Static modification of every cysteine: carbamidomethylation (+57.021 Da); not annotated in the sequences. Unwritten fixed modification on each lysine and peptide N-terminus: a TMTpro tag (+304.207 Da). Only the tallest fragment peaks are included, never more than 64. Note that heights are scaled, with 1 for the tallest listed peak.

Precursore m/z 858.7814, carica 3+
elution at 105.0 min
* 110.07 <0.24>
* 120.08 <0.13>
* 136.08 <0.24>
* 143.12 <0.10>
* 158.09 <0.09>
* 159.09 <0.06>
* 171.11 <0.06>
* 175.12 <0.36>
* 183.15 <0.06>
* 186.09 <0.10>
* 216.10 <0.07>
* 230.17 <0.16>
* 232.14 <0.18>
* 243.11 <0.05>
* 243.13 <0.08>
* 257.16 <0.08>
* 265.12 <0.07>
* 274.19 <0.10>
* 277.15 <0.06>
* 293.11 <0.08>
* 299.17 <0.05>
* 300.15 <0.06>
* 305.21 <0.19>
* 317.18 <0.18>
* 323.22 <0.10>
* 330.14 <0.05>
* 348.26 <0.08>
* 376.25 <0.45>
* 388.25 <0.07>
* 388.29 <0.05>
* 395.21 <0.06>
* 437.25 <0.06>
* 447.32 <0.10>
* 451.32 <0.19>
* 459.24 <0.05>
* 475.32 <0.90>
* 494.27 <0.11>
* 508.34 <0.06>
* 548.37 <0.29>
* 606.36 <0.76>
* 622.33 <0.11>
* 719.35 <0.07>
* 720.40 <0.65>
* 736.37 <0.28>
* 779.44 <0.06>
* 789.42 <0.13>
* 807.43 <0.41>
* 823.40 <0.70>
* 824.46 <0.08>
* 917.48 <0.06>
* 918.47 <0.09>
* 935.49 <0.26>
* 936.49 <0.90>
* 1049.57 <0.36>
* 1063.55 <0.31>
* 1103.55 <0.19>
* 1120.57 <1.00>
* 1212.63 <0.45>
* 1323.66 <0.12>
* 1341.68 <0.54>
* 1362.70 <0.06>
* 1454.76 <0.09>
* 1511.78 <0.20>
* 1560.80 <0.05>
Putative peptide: AVMNSQQGIEYILSNQGYVR
ID confidence: 0.99
Calculated monoisotopic mass: 2573.3233 Da
Precursor mass error: -0.3 ppm
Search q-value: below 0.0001
Protein match: Inverted formin-2 (Inf2, Q0GNC1)
Location: 107-126
Residues the ladder does not order: none
Peak annotations:
175.12: y_1 +R
274.19: y_2 +V
437.25: y_3 +Y
494.27: y_4 +G
622.33: y_5 +Q
736.37: y_6 +N
823.40: y_7 +S
936.49: y_8 +L
1049.57: y_9 +I
1212.63: y_10 +Y
1341.68: y_11 +E
1454.76: y_12 +I
1511.78: y_13 +G
376.25: b_1 +A
475.32: b_2 +V
606.36: b_3 +M
720.40: b_4 +N
807.43: b_5 +S
935.49: b_6 +Q
1063.55: b_7 +Q
1120.57: b_8 +G
1362.70: b_10 +IE
158.09: y_1-NH3
257.16: y_2-NH3
719.35: y_6-NH3
1323.66: y_11-H2O
789.42: b_5-H2O
917.48: b_6-H2O
918.47: b_6-NH3
1103.55: b_8-NH3
348.26: a_1
447.32: a_2
779.44: a_5
143.12: int. GI-CO
171.11: int. GI
186.09: int. QG
216.10: int. SQ
243.11: int. NQ
243.13: int. IE
265.12: int. EY-CO
277.15: int. YI
293.11: int. EY
299.17: int. QGI
300.15: int. GIE
330.14: int. NSQ
136.08: Imm-Y
305.21: intact tag

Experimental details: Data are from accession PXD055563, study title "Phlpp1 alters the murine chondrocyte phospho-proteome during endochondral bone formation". The biological material was derived from Mus musculus. Sample conditions: material: chondrocytes; extract: total protein (unenriched); fraction: 09. Protease for the digest: trypsin. The mass spectrometer used for acquisition was Orbitrap Fusion Lumos.